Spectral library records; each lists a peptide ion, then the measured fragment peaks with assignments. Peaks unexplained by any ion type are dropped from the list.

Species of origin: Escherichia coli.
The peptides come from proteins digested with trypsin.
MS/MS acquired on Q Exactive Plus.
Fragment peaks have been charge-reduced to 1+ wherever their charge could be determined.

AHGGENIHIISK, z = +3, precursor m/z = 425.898
102.056 113 <Imm-E>
110.072 902 <Imm-H>
129.103 426 <y1-H2O+>
130.087 252 <y1-NH3+>
147.113 237 <y1+>
181.109 310 <a2+>
209.104 809 <b2+>
216.134 121 <y2-H2O+>
234.145 418 <y2+>
347.228 164 <y3+>
460.314 259 <y4+>
505.785 75 <y9++>
566.232 157 <b6+>
597.372 531 <y5+>
679.314 294 <b7+>
816.373 584 <b8+>
929.463 193 <b9+>
1067.587 638 <y10+>
1204.644 999 <y11+>
1275.687 969 <p+>
How sure: high

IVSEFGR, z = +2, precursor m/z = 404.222
120.081 26 <Imm-F>
158.092 11 <y1-NH3+>
175.119 29 <y1+>
185.165 435 <a2+>
213.160 105 <b2+>
232.140 11 <y2+>
338.673 11 <y6-H2O++>
362.182 28 <y3-NH3+>
379.209 102 <y3+>
508.251 39 <y4+>
578.261 11 <y5-NH3+>
595.283 999 <y5+>
676.338 29 <y6-H2O+>
694.351 204 <y6+>
How sure: high

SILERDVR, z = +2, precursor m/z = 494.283
173.128 73 <a2+>
175.119 54 <y1+>
201.123 25 <b2+>
273.162 14 <y4++>
274.187 549 <y2+>
485.280 11 <p-H2O++>
657.332 17 <y5-NH3+>
714.378 515 <b6+>
770.416 58 <y6-NH3+>
813.450 10 <b7+>
987.559 999 <p+>
How sure: high